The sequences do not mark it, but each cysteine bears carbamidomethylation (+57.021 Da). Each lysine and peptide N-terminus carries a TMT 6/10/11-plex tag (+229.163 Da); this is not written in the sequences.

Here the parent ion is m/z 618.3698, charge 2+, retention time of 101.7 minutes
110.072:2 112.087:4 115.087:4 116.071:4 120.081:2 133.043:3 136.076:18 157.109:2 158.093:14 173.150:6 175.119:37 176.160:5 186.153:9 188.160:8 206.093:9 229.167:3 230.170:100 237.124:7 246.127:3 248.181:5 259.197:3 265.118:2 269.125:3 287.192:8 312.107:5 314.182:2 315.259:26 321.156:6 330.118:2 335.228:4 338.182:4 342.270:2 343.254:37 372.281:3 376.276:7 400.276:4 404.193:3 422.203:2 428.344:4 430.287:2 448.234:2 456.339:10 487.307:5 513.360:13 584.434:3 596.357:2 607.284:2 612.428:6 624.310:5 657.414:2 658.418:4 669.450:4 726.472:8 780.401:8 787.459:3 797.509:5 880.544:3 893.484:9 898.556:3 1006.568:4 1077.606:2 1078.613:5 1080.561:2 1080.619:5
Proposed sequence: LIGVGGATYR (confidence 0.99)
Modified residues: only the fixed ones; Molecular formula: C53[13C]4H95N14[15N]O15; Monoisotopic mass: 1234.7237 Da; Explained intensity: 70%; Measured neutral mass: 1234.725 Da; Residues the ladder does not order: none
Peak identities: y(1) (175.119) | y(2) (338.182) | y(6) (624.310) | y(8) (780.401) | y(9) (893.484) | b(1) (343.254) | b(2) (456.339) | b(3) (513.360) | b(4) (612.428) | b(5) (669.450) | b(6) (726.472) | b(7) (797.509) | b(8) (898.556) | y(1)-H2O (157.109) | y(1)-NH3 (158.093) | y(2)-NH3 (321.156) | y(3)-NH3 (422.203) | y(6)-NH3 (607.284) | b(8)-H2O (880.544) | a(1) (315.259) | a(2) (428.344) | a(4) (584.434) | int. TY-CO (237.124) | int. TY (265.118) | imm R-NH3 (112.087) | imm Y (136.076) | cleaved tag (230.170)

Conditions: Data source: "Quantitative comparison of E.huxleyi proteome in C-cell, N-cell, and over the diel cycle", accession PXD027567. Origin (species): Emiliania huxleyi. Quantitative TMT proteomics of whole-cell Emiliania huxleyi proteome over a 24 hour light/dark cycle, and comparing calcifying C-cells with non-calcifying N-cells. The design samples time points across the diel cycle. Digestion was done with trypsin. Precursors were fragmented using HCD; instrument: Q Exactive HF.